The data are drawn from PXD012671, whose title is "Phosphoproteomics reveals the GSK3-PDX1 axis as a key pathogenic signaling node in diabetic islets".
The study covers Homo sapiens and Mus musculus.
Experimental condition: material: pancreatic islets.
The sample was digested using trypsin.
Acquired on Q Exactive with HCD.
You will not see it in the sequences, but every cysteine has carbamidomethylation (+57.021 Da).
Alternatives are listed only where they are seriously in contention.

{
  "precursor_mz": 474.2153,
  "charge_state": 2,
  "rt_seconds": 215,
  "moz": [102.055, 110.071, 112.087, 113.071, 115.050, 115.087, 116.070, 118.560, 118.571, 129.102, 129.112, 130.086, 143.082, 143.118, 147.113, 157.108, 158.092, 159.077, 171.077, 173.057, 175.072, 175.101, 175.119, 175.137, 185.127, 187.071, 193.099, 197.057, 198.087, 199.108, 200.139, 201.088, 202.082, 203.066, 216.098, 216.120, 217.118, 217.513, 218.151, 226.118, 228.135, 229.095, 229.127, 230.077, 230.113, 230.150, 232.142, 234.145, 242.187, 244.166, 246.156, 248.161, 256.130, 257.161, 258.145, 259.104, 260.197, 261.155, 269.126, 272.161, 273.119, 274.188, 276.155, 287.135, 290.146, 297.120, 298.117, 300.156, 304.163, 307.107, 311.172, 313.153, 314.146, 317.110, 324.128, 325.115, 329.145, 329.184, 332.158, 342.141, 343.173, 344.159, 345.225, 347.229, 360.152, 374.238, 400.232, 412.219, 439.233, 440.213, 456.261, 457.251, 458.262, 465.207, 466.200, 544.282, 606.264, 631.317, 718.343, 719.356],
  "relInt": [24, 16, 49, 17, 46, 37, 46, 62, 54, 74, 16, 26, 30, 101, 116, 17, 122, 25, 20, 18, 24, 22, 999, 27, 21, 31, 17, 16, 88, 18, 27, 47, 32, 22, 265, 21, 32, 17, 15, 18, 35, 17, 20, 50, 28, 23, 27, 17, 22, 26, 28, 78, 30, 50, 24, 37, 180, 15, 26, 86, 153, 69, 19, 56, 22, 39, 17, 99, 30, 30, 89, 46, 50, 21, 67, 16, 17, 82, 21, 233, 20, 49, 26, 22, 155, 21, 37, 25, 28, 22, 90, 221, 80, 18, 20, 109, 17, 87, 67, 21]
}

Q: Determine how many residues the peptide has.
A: The peptide is 10 residues long.

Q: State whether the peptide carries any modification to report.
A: None to report.

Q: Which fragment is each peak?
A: 175.119 = y1; 400.232 = y3; 457.251 = y4; 544.282 = y5; 631.317 = y6; 718.343 = y7; 115.050 = b2; 230.077 = b3; 317.110 = b4; 157.108 = y1-H2O; 158.092 = y1-NH3; 202.082 = a3; 465.207 = precursor-H2O++; 329.145 = internal SSGP; 112.087 = imm(R-NH3); 129.112 = imm(R)

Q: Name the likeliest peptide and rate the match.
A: GGDSSSGPQR
Assignment confidence: 0.99

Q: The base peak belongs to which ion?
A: m/z 175.119 represents y1, namely the last residue (R), charge 1+.

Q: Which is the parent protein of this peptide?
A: Vacuolar ATPase assembly protein VMA12 (VMA12, Q8N511, Homo sapiens), residues 44 to 53.